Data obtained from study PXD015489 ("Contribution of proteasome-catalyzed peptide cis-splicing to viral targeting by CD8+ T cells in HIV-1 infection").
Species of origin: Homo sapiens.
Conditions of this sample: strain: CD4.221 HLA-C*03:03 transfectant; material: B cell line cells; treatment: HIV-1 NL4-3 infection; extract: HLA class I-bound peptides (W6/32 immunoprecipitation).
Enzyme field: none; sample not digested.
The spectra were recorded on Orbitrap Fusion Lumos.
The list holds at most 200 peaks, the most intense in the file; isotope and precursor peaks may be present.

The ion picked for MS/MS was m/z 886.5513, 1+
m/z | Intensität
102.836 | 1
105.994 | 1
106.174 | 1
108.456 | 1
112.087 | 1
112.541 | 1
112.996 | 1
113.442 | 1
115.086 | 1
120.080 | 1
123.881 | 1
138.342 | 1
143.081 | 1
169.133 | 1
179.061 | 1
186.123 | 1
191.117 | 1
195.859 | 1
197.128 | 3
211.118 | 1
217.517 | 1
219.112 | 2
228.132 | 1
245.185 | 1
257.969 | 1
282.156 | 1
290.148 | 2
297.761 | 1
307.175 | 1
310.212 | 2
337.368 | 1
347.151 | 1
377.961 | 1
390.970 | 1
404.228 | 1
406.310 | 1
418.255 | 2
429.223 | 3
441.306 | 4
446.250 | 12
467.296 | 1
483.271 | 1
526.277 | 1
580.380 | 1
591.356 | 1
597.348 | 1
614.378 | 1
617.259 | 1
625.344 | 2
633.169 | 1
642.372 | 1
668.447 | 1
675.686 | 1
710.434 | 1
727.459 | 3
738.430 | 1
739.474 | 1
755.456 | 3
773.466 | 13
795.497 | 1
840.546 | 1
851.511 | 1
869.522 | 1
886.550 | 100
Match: FAARPVLL
Confidence: 0.99
Elemental formula: C43H71N11O9; Explained intensity: 86%; Bond coverage: 6 of 7; Observed mass: 885.544 Da
Assigned peaks: y2 245.185, y4 441.306, y6 668.447, y7 739.474, b2 219.112, b3 290.148, b4 446.250, b6 642.372, b7 755.456, y5-NH3 580.380, b4-NH3 429.223, b5-NH3 526.277, b6-NH3 625.344, b7-NH3 738.430, a2 191.117, a4 418.255, a6 614.378, a7 727.459, precursor-NH3 869.522, precursor 886.550, internal AA-CO 115.086, internal AA 143.081, internal PV-CO 169.133, internal PV 197.128, internal PVL 310.212, immonium R-NH3 112.087, immonium F 120.080